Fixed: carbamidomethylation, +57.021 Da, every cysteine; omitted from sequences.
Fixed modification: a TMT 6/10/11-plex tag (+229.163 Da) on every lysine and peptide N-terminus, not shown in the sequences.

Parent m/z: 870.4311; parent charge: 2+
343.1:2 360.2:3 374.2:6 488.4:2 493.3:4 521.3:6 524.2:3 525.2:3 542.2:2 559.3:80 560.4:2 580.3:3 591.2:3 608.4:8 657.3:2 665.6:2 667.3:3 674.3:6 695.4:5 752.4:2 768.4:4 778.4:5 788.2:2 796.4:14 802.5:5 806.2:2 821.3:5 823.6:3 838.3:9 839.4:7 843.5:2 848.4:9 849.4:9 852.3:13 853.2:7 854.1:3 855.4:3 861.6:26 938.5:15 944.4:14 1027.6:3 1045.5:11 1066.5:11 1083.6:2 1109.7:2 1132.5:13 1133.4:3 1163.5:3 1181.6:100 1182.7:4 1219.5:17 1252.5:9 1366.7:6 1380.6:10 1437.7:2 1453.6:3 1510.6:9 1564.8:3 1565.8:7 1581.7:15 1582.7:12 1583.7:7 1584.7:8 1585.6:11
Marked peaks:
* 360.2 = y(3) +GQR
* 488.4 = y(4) +Q
* 559.3 = y(5) +A
* 674.3 = y(6) +D
* 802.5 = y(7) +Q
* 944.4 = y(9) +AA
* 1045.5 = y(10) +T
* 1132.5 = y(11) +S
* 1219.5 = y(12) +S
* 1366.7 = y(13) +F
* 1453.6 = y(14) +S
* 374.2 = b(2) +GS
* 521.3 = b(3) +F
* 608.4 = b(4) +S
* 695.4 = b(5) +S
* 796.4 = b(6) +T
* 938.5 = b(8) +AA
* 1066.5 = b(9) +Q
* 1181.6 = b(10) +D
* 1252.5 = b(11) +A
* 1380.6 = b(12) +Q
* 1437.7 = b(13) +G
* 1565.8 = b(14) +Q
* 343.1 = y(3)-NH3
* 542.2 = y(5)-NH3
* 657.3 = y(6)-NH3
* 855.4 = y(8)-H2O
* 1027.6 = y(10)-H2O
* 778.4 = b(6)-H2O
* 849.4 = b(7)-H2O
* 1163.5 = b(10)-H2O
* 493.3 = a(3)
* 580.3 = a(4)
* 667.3 = a(5)
* 768.4 = a(6)
* 861.6 = precursor-H2O^2+
* 560.4 = y(5) 13C
* 1133.4 = y(11) 13C
* 1182.7 = b(10) 13C
Peptide call: GSFSSTAAQDAQGQR
Estimated confidence: 0.99
PTMs: only the fixed ones
Error: +2.3 ppm
Explained intensity: 75%
Measured neutral mass: 1738.848 Da

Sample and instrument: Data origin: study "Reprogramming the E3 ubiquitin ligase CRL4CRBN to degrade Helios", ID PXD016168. The biological material was derived from Homo sapiens. The sample: run type: fraction series; strain: Jurkat; material: cells; health: T-cell acute lymphoblastic leukemia cell line; time: 4 hours; tmt channels: vehicle (DMSO) x3, ALV1 1 µM, ALV2 1 µM; fraction: 7. Digested with trypsin. Instrument and fragmentation method: Orbitrap Fusion Lumos, CID. The fragment scans are low resolution (about ±0.5 m/z).